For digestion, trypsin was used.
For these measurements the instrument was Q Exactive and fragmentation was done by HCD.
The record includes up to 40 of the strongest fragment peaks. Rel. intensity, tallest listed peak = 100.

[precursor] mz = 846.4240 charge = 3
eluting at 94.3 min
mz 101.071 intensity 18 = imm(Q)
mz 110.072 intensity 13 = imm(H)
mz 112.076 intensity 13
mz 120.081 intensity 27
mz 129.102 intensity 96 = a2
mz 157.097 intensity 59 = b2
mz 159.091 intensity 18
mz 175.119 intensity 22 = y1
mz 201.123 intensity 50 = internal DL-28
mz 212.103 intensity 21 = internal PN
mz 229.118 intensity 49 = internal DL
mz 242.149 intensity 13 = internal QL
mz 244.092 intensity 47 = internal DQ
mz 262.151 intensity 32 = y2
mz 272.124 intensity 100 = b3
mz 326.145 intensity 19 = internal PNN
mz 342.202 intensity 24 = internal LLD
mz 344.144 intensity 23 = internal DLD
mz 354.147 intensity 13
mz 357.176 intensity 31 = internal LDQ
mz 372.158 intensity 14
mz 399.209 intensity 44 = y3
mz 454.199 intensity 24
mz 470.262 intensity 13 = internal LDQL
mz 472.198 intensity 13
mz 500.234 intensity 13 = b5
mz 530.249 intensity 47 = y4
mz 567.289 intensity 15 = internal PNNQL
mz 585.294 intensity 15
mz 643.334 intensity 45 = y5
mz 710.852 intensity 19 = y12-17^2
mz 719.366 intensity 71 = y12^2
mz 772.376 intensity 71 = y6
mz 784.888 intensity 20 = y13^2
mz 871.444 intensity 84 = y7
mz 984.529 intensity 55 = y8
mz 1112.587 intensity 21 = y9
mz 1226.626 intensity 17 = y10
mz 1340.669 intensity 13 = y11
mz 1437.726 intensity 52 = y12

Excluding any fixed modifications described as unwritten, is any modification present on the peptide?
No modifications to list.

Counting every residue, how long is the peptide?
22 residues in total.

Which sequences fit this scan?
1) GVDLDQLLDMPNNQLVELMHSR [99%]

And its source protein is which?
40S ribosomal protein S15 (RpS15, Q7JZW2), residues 22 to 43.

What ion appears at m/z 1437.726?
The peak at m/z 1437.726 comes from y12, that is, the last 12 residues (PNNQLVELMHSR), charge 1+.

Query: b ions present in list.
b2, b3 and b5.